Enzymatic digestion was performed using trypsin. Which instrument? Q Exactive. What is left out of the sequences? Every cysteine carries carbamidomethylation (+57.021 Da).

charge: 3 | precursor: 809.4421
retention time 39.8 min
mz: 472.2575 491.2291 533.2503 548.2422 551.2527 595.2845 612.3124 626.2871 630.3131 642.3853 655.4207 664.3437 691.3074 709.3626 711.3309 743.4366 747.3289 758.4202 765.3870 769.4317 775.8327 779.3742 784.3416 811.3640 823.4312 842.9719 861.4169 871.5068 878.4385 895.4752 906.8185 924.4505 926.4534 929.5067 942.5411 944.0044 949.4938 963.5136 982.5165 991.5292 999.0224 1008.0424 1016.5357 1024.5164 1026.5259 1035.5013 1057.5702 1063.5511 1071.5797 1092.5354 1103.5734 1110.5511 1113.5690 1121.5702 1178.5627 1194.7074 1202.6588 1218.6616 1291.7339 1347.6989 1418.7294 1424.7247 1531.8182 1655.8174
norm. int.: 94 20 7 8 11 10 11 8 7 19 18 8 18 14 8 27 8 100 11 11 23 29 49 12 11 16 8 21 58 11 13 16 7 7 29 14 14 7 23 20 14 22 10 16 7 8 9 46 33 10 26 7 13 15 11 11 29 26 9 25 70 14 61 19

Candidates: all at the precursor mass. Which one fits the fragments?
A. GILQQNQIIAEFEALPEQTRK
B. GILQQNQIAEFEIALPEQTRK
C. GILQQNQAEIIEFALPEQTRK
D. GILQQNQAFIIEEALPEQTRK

A fits best. How many b and y ions does each candidate match? 10 for A, 6 for B, 6 for C and 6 for D.

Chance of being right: 99%
Peak annotations: 758.4202 -> y6, 871.5068 -> y7, 942.5411 -> y8, 1071.5797 -> y9, 1218.6616 -> y10, 1347.6989 -> y11, 1418.7294 -> y12, 1531.8182 -> y13, 944.0044 -> y16^2, 1008.0424 -> y17^2, 999.0224 -> y17-18^2, 1063.5511 -> y18-17^2, 765.3870 -> b7-17, 612.3124 -> int PEQTR